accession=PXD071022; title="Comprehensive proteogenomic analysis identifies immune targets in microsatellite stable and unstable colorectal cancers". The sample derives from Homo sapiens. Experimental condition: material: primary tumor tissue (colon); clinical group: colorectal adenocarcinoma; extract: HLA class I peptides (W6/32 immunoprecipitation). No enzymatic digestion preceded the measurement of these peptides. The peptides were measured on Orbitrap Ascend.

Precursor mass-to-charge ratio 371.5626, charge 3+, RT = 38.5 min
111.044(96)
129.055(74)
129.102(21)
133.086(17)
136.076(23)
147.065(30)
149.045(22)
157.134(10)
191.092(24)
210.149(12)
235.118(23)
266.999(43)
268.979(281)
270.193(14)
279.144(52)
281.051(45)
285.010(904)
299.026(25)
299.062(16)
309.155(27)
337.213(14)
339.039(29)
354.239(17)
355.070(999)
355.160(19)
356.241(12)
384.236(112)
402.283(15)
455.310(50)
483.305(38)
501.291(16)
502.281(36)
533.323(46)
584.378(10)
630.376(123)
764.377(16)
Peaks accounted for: y5 (630.376) | b3 (384.236) | a4 (455.310) | y4 (533.323) | b4 (483.305) | y1-H2O (129.102) | y3 (402.283) | b2 (270.193) | a3 (356.241)
Best match: RINVPMVRK
How sure: 90%
Alternatives: n/a
Molecular formula: C48H89N17O11S
Mass error: +1.0 ppm
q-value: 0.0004
Species: Homo sapiens
Observed mass: 1111.666 Da
Residues the ladder does not order: R1-I2, V7-K9